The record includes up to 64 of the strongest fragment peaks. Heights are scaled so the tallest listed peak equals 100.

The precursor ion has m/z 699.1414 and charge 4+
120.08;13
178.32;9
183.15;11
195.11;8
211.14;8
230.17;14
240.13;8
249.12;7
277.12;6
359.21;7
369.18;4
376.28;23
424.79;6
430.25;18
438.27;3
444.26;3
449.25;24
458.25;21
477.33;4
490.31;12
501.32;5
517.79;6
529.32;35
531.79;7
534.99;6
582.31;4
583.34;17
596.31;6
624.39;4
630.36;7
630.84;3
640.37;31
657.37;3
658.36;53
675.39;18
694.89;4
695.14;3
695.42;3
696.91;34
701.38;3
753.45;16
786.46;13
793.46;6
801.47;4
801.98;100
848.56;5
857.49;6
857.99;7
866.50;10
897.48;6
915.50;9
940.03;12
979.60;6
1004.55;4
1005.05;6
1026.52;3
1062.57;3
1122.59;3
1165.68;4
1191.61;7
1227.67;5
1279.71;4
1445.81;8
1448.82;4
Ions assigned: 120.08: imm. F, 183.15: int(PL-CO), 211.14: int(PL), 230.17: tag ion, 249.12: int(EF-CO), 277.12: int(EF), 376.28: y1, 424.79: y3^2, 438.27: int(PLLN), 449.25: b6-H2O^2, 458.25: b6^2, 490.31: y4^2, 531.79: b7^2, 534.99: y9^3, 583.34: y5^2, 596.31: b8^2, 640.37: y6^2, 675.39: int(WMK[+229.1629]), 694.89: precursor-NH3^4, 695.14: precursor-NH3^4 iso1, 696.91: y7^2, 701.38: b10^2, 753.45: y8^2, 786.46: b5, 793.46: y9-NH3^2, 801.98: y9^2, 848.56: y3, 857.49: y10-H2O^2, 857.99: y10-H2O^2 iso1, 866.50: y10^2, 897.48: b6-H2O, 915.50: b6, 940.03: y11^2, 979.60: y4, 1004.55: y12^2, 1005.05: y12^2 iso1, 1062.57: b7, 1165.68: y5, 1191.61: b8, 1279.71: y6
Putative IDs:
1. EAVEK[+229.1629]EFEPLLNWMK[+229.1629]DK[+229.1629] (prob. 0.99)
Mods: a TMT 6/10/11-plex tag on K5, a TMT 6/10/11-plex tag on K15 and a TMT 6/10/11-plex tag on K17; Monoisotopic mass: 2792.5391 Da; Intensity explained: 70%; Bonds covered: 11 of 16; Neutral mass: 2792.536 Da; Stretches of unproven order: E1-K5, K15-D16

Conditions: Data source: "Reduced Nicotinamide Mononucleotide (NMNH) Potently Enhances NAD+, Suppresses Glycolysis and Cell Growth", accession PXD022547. Source species: Homo sapiens. Sample conditions: material: cultured cells. Cleavage enzyme: trypsin. The mass spectrometer used was Orbitrap Fusion Lumos, with HCD as the fragmentation method.